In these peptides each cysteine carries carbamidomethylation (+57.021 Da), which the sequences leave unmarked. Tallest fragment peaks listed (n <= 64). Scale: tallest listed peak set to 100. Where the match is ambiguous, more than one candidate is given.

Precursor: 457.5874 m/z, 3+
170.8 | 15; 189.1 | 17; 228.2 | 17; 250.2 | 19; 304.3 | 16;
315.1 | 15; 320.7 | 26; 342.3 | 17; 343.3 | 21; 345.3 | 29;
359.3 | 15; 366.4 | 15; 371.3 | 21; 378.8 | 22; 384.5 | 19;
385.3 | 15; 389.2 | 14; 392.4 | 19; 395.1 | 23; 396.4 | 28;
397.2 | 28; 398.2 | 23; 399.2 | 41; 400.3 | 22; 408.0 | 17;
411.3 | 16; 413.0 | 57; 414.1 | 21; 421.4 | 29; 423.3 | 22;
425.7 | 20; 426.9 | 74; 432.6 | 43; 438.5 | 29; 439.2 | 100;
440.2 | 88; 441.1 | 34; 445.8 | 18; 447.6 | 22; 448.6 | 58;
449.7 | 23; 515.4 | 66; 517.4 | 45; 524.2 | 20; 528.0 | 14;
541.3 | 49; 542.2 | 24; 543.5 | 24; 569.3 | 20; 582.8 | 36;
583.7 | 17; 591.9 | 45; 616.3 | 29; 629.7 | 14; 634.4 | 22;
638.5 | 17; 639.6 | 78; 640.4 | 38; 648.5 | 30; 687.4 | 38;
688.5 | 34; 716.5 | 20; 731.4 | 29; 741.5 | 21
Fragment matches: [(189.1, "y2 +LG"), (389.2, "y4 +IS"), (517.4, "y5 +Q"), (616.3, "y6 +V"), (731.4, "y7 +D"), (342.3, "b3 +LDL"), (541.3, "b6 +AAG"), (320.7, "b7++ +V"), (591.9, "b12++"), (648.5, "b13++ +L"), (371.3, "y4-H2O"), (582.8, "b12-H2O++"), (639.6, "b13-H2O++")]
Proposed peptide: LDLAAGVDVQISLG
How sure: probable, 90%
Theoretical neutral mass: 1369.7453 Da; Error: -3.6 ppm; Share of listed intensity explained: 23%; Backbone bonds with an ion: 8 of 13; Stretches of unproven order: L1-L3, A4-G6, I11-S12

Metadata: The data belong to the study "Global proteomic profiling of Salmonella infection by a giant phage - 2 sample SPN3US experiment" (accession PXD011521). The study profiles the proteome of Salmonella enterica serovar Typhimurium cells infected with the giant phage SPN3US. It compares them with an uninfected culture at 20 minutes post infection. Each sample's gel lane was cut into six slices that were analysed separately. The digesting enzyme was trypsin. The instrument in this experiment was LTQ Orbitrap Velos. The fragment scans are low resolution (about ±0.5 m/z).